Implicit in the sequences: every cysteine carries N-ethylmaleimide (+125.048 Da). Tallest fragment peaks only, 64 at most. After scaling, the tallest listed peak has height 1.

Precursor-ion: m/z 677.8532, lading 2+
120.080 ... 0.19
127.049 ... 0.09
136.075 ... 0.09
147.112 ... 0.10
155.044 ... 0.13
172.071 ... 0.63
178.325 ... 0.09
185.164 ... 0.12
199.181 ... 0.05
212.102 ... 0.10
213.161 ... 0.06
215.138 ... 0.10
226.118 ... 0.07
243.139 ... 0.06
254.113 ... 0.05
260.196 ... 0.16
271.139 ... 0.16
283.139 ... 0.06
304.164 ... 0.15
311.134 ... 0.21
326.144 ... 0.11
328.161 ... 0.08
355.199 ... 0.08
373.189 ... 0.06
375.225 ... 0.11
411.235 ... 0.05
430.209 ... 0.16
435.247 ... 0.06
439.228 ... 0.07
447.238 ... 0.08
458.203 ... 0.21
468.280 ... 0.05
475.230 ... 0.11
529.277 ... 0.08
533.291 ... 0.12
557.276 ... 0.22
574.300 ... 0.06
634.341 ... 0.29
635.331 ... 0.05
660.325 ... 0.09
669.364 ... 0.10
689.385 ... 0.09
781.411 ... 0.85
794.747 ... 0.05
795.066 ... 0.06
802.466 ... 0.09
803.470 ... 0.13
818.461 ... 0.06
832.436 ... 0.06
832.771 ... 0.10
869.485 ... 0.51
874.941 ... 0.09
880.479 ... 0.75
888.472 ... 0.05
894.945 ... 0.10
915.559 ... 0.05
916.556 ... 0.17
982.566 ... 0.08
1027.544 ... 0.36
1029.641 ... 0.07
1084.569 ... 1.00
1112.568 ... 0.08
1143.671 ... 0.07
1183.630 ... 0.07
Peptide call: GNVGFVFTSADLK (high)
Formula: C62H95N15O19
Monoisotopic mass: 1353.6929 Da
Explained intensity: 62%
Cleavages seen: 10 of 12
Fragment ions:
y10: 1084.57
y7: 781.41
y8: 880.48
b2: 172.07
y9: 1027.54
y6: 634.34
b6-NH3: 557.28
b4-NH3: 311.13
b5-NH3: 458.20
immonium F: 120.08
y2: 260.20
b3: 271.14
internal-VGF: 304.16
b2-NH3: 155.04
y5: 533.29
y3: 375.23
b5: 475.23
y1: 147.11
a5: 447.24
b4: 328.16
y11: 1183.63
b6: 574.30
b3-NH3: 254.11

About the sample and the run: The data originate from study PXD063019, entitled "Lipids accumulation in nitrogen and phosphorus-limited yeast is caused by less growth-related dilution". Organisms in this study: Yarrowia lipolytica and Rhodotorula toruloides. Conditions of this sample: strain: IFO0880; material: cells; method: label-free data-dependent acquisition, Orbitrap Fusion Lumos. The protease used was trypsin. Fragmentation method: HCD.